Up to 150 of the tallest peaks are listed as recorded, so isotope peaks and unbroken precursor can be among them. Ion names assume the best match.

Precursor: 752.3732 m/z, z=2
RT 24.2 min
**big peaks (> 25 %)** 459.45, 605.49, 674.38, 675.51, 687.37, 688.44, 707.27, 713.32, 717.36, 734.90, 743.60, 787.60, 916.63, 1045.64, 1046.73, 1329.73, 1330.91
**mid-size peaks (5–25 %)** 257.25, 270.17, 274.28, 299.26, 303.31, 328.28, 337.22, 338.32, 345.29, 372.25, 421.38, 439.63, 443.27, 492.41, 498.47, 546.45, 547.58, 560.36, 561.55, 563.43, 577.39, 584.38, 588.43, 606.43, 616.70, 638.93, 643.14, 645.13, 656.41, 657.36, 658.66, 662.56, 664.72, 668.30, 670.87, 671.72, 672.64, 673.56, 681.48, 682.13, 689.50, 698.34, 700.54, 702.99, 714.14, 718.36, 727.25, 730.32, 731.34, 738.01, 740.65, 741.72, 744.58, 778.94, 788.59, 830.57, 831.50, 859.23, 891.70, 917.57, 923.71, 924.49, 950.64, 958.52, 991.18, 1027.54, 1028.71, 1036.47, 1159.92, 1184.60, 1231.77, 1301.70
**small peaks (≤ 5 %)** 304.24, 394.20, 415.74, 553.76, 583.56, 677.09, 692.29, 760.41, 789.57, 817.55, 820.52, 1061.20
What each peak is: y2-NH3 at 257.25 | y2 at 274.28 | b3 at 303.31 | y3-NH3 at 328.28 | y3 at 345.29 | y4 at 459.45 | y5 at 546.45 | y5 isotope at 547.58 | a5 at 560.36 | b5 at 588.43 | y6 at 674.38 | y11++ at 681.48 | b6 at 717.36 | b6 isotope at 718.36 | parent-H2O++ at 743.60 | y7 at 787.60 | y7 isotope at 788.59 | b7 at 830.57 | y8 at 916.63 | y8 isotope at 917.57 | b8 at 958.52 | b9-H2O at 1027.54 | y9 at 1045.64 | b12 at 1329.73 | b12 isotope at 1330.91
Possible identities:
  AAC(cam)REEIQSNAVR (confident)
Modifications: carbamidomethylation on C3 | Calculated mass: 1502.7260 Da | Matched intensity: 38% | Bonds covered: 11 of 12 | Protein match: Xin actin-binding repeat-containing protein 1 (Xirp1, O70373) | Position in protein: 255-267 | Residues whose order the peaks leave open: none

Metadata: The analysed material came from Mus musculus. Enzyme used for proteolysis: trypsin. Measured on LTQ Orbitrap Elite. Low-resolution MS/MS; allow 0.5 m/z on fragment masses.